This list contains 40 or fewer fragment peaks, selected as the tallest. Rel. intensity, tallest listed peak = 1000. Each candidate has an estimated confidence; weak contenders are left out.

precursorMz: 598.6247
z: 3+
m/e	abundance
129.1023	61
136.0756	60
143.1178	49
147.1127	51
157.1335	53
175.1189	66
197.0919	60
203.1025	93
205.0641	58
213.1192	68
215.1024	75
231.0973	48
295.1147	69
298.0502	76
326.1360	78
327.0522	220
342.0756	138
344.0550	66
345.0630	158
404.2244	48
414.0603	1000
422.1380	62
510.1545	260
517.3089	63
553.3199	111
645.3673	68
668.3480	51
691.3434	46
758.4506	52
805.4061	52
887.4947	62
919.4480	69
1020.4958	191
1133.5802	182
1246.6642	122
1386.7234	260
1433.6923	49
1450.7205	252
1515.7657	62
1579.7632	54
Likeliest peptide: (ac)-ATEGM(ox)ILTNHDHQIR 99%
Monoisotopic mass: 1792.8526 Da; Matched intensity: 37%; Cleavages seen: 10 of 14; Source protein: Gephyrin (GPHN, Q9NQX3); Position in protein: 2-16; Taxon: Homo sapiens; Measured neutral mass: 1792.852 Da
Peaks accounted for: 175.1189 y1 | 197.0919 b2-H2O | 215.1024 b2 | 326.1360 b3-H2O | 553.3199 y4 | 668.3480 y5 | 805.4061 y6 | 919.4480 y7 | 1020.4958 y8 | 1133.5802 y9 | 1246.6642 y10 | 1386.7234 y12-CH4SO | 1433.6923 y12-NH3 | 1450.7205 y12 | 1515.7657 y13-CH4SO | 1579.7632 y13

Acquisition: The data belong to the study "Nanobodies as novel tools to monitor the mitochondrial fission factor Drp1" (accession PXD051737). Taxonomy: Homo sapiens. Experimental condition: strain: U2OS; material: cell lysate pull-down (bound fraction); extract: nanotrap immunoprecipitation. Digestion was done with trypsin. Acquired on Q Exactive HF. Processing: isotope clusters collapsed and converted to charge 1; other peaks left as measured.